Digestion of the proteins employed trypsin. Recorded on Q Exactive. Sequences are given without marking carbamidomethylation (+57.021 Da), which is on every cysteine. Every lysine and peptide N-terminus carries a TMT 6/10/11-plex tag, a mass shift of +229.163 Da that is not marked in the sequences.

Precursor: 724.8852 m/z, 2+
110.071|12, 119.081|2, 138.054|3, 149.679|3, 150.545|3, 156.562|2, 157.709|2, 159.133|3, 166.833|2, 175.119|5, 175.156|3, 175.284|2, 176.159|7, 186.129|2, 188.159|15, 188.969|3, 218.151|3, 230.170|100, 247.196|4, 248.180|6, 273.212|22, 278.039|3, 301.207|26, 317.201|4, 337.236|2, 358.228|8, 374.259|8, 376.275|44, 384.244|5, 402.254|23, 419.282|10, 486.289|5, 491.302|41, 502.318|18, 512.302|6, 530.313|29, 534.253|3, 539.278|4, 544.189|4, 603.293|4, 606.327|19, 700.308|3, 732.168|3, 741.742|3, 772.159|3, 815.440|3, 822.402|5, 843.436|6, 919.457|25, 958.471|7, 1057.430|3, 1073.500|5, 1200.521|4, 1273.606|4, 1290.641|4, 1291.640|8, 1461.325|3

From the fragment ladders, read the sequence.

The uncharged mass of the precursor at m/z 724.8852 (2+) is 1447.756 Da.

y ions in order from the C-terminus, measured from water plus a proton (19.018):
y1 376.275: +357.257 = K(+229.16)
y2 491.302: +115.027 = D
y3 606.327: +115.025 = a mass that would fit D
y5 822.402: +216.075 = a gap consistent with D + T, or E + S
y6 919.457: +97.055 = P
Final y -> MH+: 529.31 = an unread stretch

In the b series, reading runs from the N-terminus and begins at a proton (1.007):
b1 301.207: +300.200 = A with the terminal +229.16
b2 402.254: +101.047 = T
b3 530.313: +128.059 = Q
b? 843.436: +313.123 = an unread stretch
b? 958.471: +115.035 = a mass that would fit D
b? 1073.500: +115.029 = D
MH+ minus water minus the last b ion: 357.25 = K(+229.16)

Result: ATQP[216.075][115.035]DK, incomplete where a mass is shown.

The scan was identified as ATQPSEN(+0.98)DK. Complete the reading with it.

216.075: SE, 216.075 by calculation
115.035: N(+0.98), 115.027 by calculation
The whole peptide comes to 1447.756 Da, against 1447.756 measured.

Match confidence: 0.99
Ions assigned: [(376.275, "y1"), (491.302, "y2"), (606.327, "y3"), (822.402, "y5"), (919.457, "y6"), (301.207, "b1"), (402.254, "b2"), (530.313, "b3"), (843.436, "b6"), (958.471, "b7"), (1073.500, "b8"), (384.244, "b2-H2O"), (512.302, "b3-H2O"), (273.212, "a1"), (374.259, "a2"), (502.318, "a3"), (815.440, "a6"), (544.189, "internal PSEN(+0.98)D"), (230.170, "cleaved tag")]